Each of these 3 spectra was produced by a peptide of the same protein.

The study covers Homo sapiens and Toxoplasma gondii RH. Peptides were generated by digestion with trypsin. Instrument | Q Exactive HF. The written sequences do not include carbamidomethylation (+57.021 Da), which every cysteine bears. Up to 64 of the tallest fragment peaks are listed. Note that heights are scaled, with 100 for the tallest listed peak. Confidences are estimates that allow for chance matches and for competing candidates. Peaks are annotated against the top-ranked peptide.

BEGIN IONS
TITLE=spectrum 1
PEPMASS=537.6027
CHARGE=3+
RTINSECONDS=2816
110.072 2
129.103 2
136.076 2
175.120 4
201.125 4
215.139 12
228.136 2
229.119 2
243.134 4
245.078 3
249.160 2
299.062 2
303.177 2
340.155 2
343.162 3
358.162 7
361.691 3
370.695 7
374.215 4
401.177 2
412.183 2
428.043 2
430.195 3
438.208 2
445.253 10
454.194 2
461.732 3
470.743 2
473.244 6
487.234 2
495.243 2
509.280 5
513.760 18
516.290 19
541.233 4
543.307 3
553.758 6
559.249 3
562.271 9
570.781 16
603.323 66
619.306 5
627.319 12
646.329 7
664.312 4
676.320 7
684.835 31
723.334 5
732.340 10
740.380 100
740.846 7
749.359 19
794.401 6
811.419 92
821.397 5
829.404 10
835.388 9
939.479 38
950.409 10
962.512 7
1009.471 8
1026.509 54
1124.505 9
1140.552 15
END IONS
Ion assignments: y1 at 175.120, y2 at 303.177, y3 at 374.215, y4 at 445.253, y5 at 516.290, y6 at 603.323, y7 at 740.380, y7(2+) at 370.695, y8 at 811.419, y9 at 939.479, y10 at 1026.509, y10(2+) at 513.760, y11 at 1140.552, y11(2+) at 570.781, y12(2+) at 627.319, y13(2+) at 684.835, y14(2+) at 749.359, b2 at 243.134, b3 at 358.162, y7-H2O(2+) at 361.691, y9-NH3(2+) at 461.732, y11-NH3(2+) at 562.271, y13-NH3(2+) at 676.320, y14-NH3(2+) at 740.846, b3-H2O at 340.155, a2 at 215.139, int(DL-CO) at 201.125, int(LN) at 228.136, int(DL) at 229.119, int(ED) at 245.078, int(DLN) at 343.162, int(NSQA) at 401.177, int(DLNS) at 430.195, imm. H at 110.072
Interpretation: IEDLNSQAHSAAAQR, high

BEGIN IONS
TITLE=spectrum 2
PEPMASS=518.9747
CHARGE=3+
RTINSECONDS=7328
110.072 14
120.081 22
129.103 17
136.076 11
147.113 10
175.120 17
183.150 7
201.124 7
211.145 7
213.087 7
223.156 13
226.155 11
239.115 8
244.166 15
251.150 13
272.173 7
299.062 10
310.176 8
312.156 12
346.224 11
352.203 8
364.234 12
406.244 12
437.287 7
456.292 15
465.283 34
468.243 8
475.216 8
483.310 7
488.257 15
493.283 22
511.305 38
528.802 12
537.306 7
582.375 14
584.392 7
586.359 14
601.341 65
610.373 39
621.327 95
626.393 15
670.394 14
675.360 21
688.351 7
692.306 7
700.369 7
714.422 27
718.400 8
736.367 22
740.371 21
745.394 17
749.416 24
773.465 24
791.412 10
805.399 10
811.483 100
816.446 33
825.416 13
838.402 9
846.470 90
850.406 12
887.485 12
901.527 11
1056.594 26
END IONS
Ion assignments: y1 at 147.113, y2 at 310.176, y5 at 621.327, y6 at 749.416, y7 at 846.470, b2 at 251.150, b3 at 364.234, b4 at 511.305, b5 at 610.373, y1-H2O at 129.103, b3-H2O at 346.224, a2 at 223.156, a4 at 483.310, a5 at 582.375, int(PDV) at 312.156, int(PDVY) at 475.216, int(PKPDV) at 537.306, int(PKPDVY) at 700.369, imm. H at 110.072, imm. F at 120.081, imm. Y at 136.076
Interpretation: HILFVVPKPDVYK, high

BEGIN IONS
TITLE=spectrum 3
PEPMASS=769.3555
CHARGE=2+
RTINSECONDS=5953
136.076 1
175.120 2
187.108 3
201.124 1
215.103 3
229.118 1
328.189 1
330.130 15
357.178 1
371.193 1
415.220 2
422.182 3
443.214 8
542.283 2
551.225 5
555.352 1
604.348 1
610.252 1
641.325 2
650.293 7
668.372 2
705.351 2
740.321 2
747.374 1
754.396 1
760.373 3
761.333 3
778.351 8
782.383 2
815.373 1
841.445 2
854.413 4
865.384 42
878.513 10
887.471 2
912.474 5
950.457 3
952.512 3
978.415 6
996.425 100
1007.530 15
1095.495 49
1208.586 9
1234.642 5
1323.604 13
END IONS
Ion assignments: y1 at 175.120, y3 at 422.182, y4 at 551.225, y5 at 650.293, y6 at 778.351, y7 at 865.384, y8 at 996.425, y9 at 1095.495, y10 at 1208.586, y11 at 1323.604, b2 at 215.103, b3 at 330.130, b4 at 443.214, b5 at 542.283, y6-NH3 at 761.333, y8-H2O at 978.415, a2 at 187.108, a4 at 415.220, int(DL-CO) at 201.124, int(DL) at 229.118, int(VDL) at 328.189, int(QVE) at 357.178
Interpretation: DVDLVMSQVECSR, high

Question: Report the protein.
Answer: NAC domain-containing protein (BN1205_043715, A0A125YY49, Toxoplasma gondii).

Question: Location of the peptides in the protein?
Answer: HILFVVPKPDVYK (76-88), IEDLNSQAHSAAAQR (103-117), DVDLVMSQVECSR (153-165).

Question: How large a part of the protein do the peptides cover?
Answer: Residue count: 41 covered of 189 total (22%).